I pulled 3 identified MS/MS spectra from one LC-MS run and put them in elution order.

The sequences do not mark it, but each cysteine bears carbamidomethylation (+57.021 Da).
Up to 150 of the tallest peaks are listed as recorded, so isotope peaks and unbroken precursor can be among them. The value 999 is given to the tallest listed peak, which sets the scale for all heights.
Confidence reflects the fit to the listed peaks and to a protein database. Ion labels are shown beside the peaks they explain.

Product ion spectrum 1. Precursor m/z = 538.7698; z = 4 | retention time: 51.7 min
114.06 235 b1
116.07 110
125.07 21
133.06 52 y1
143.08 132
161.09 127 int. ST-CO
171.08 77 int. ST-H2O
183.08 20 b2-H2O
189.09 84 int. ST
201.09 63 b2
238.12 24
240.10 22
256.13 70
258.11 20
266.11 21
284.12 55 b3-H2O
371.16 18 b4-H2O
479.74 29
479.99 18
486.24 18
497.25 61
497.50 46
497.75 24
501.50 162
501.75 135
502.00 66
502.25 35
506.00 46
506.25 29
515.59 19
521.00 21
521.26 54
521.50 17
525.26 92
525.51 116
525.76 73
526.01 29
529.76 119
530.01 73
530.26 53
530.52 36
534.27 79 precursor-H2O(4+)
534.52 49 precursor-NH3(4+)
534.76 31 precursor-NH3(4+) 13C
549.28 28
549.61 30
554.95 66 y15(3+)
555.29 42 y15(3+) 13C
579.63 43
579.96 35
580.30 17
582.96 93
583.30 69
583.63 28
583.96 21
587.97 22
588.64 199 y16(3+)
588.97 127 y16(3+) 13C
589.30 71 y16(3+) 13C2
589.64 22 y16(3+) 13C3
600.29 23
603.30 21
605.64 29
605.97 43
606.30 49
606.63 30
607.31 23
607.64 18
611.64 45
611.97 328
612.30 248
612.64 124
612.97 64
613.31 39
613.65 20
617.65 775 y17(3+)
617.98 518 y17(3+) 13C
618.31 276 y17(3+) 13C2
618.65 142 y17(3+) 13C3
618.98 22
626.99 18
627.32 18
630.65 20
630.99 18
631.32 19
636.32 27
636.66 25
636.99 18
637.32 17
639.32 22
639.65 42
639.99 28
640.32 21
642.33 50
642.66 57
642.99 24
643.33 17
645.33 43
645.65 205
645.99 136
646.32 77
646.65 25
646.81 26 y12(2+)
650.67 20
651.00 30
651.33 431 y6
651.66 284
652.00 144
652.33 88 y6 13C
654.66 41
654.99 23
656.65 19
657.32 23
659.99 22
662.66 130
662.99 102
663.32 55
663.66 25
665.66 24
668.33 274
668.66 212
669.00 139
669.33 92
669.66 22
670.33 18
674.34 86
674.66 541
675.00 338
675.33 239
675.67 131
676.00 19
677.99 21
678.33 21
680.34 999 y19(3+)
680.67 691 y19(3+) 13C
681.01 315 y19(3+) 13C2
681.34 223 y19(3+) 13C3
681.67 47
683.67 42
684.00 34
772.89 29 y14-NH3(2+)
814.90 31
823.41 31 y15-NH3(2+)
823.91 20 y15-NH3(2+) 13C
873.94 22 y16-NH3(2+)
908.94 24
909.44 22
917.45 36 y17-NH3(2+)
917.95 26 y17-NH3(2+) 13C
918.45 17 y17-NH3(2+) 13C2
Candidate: (+42.01)-ASTSTTIRSHSSSRRGFSAN - 99%

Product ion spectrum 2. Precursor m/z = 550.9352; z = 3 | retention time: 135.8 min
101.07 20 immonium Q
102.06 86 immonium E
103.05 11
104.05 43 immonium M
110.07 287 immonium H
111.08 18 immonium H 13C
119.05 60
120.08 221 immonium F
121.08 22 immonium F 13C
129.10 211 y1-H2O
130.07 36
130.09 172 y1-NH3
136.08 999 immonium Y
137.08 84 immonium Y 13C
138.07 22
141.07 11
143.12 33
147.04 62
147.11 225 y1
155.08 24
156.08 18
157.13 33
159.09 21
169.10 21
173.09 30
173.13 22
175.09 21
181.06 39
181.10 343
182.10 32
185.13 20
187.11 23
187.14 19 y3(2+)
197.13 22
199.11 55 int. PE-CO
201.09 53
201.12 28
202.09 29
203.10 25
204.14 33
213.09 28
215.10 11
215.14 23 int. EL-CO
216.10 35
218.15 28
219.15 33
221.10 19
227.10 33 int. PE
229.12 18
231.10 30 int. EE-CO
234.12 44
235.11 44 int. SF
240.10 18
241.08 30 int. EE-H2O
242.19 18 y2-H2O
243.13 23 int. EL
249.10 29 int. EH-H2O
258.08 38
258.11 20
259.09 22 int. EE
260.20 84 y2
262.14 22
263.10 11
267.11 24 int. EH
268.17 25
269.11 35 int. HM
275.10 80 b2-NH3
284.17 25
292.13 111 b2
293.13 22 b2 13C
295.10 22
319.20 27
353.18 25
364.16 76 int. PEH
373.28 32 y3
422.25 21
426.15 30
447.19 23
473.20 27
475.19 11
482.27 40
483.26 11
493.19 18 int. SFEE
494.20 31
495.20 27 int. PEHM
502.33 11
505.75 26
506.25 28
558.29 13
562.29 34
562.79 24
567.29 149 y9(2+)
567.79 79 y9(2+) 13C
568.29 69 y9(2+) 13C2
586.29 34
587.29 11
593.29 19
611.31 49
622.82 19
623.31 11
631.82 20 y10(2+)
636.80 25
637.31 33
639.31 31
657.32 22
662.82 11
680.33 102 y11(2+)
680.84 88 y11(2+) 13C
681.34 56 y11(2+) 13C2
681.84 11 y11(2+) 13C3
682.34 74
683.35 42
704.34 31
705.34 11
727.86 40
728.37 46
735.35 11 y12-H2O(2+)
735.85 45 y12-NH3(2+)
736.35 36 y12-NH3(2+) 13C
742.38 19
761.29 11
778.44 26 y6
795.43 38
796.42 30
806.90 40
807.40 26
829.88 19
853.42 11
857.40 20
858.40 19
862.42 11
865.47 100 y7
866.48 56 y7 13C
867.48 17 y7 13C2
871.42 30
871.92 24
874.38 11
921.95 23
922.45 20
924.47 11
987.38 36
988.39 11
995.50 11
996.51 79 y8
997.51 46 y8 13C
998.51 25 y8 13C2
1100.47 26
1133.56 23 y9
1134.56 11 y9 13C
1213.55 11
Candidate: YQPEHMSFEELLK - 99%

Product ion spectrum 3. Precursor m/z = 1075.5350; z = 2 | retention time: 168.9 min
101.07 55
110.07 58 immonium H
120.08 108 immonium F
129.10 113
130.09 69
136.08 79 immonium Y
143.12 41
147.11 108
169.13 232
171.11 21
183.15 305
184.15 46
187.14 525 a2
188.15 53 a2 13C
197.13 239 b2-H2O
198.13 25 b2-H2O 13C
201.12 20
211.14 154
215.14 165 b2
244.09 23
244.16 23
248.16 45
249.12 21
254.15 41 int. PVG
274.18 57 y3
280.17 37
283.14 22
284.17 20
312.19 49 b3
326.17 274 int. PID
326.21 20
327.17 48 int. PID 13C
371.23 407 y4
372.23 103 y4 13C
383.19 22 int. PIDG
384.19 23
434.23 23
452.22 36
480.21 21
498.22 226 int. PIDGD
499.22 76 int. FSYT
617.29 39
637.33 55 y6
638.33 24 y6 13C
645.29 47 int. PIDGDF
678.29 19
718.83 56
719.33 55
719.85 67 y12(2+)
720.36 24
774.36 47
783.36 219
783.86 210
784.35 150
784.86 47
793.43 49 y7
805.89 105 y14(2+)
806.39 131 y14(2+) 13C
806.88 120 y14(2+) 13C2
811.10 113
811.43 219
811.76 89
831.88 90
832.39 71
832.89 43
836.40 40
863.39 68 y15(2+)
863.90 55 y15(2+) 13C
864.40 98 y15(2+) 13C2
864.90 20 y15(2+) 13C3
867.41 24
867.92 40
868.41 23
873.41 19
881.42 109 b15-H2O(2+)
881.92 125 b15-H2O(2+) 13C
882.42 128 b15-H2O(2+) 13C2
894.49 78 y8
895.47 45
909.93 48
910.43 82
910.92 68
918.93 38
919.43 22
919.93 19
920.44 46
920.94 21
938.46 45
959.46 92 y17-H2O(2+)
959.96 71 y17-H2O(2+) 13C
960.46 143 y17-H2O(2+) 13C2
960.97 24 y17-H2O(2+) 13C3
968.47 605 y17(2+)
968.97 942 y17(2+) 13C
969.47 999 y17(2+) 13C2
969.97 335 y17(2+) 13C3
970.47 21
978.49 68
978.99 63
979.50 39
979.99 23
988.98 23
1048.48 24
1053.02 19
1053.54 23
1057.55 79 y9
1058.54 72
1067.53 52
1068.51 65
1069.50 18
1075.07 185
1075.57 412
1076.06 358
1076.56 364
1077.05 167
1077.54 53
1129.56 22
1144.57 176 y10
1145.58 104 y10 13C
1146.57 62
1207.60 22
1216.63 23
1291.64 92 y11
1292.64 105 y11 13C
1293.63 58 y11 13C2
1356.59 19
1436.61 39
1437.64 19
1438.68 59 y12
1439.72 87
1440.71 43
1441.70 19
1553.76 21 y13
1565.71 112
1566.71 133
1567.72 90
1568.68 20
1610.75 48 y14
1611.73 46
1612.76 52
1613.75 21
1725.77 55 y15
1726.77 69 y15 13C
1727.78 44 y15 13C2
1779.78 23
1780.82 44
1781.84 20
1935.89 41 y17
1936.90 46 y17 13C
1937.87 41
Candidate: TIPIDGDFFSYTRHEPVGV - 99%

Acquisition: The sample under study is from Homo sapiens. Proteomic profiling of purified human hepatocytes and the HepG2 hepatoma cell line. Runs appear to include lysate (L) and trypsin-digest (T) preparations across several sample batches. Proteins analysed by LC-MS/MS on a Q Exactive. Recorded for this sample: method: Q Exactive, LC-MS/MS. Fragmentation by HCD.